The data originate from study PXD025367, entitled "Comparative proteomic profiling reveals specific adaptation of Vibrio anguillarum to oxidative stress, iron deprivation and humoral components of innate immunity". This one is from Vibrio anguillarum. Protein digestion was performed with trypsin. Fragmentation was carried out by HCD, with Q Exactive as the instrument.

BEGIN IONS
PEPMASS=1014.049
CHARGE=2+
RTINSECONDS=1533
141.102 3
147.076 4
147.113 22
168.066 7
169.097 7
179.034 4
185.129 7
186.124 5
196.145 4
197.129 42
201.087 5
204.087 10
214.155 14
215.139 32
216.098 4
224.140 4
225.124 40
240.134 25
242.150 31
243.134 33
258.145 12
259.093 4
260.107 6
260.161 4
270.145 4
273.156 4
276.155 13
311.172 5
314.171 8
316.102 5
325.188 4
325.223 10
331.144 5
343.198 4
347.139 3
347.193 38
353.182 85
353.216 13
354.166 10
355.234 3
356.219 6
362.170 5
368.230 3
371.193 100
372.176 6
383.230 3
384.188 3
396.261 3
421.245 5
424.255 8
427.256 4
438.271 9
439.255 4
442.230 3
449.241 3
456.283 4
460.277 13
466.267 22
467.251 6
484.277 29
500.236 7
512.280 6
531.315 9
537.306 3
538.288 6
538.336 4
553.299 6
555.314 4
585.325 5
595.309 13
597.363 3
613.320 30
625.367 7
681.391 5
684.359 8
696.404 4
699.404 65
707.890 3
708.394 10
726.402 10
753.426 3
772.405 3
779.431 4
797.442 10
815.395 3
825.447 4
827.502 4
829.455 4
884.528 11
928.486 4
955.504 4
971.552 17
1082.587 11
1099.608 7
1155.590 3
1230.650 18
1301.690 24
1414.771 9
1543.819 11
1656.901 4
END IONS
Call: EIQIEIAMQSGKPAAIAEK
Reliability: confident, 99%
Alternative assignments: none in contention
Mods: none; Calculated mass: 2026.0769 Da; Cleavages seen: 16 of 18; Source protein: Elongation factor Ts (tsf, A0ABD4QSC8); Protein positions: 194-212; Neutral mass: 2026.083 Da
Peak assignments: internal-PA-CO (141.102) | y1 (147.113) | internal-PA (169.097) | internal-IA (185.129) | internal-GK (186.124) | internal-AE (201.087) | internal-IQ-CO (214.155) | a2 (215.139) | internal-QS (216.098) | b2-H2O (225.124) | internal-PAA (240.134) | internal-IQ (242.150) | b2 (243.134) | y2-H2O (258.145) | internal-MQ (260.107) | internal-SGK (273.156) | y2 (276.155) | internal-EIA (314.171) | internal-AMQ (331.144) | a3 (343.198) | internal-MQS (347.139) | y3 (347.193) | b3-H2O (353.182) | internal-PAAI (353.216) | b3-NH3 (354.166) | internal-IQI (355.234) | internal-IEI (356.219) | internal-KPAA (368.230) | b3 (371.193) | internal-PAAIA (424.255) | internal-IEIA (427.256) | a4 (456.283) | y4 (460.277) | b4-H2O (466.267) | b4-NH3 (467.251) | b4 (484.277) | y5 (531.315) | internal-PAAIAE (553.299) | y6-NH3 (585.325) | b5-H2O (595.309) | b5 (613.320) | y7-H2O (681.391) | y7 (699.404) | y14^2+ (707.890) | b6-H2O (708.394) | b6 (726.402) | y15^2+ (772.405) | b7-H2O (779.431) | b7 (797.442) | y8 (827.502) | y9 (884.528) | b8 (928.486) | y10 (971.552) | y11-NH3 (1082.587) | y11 (1099.608) | y12 (1230.650) | y13 (1301.690) | y14 (1414.771) | y15 (1543.819) | y16 (1656.901)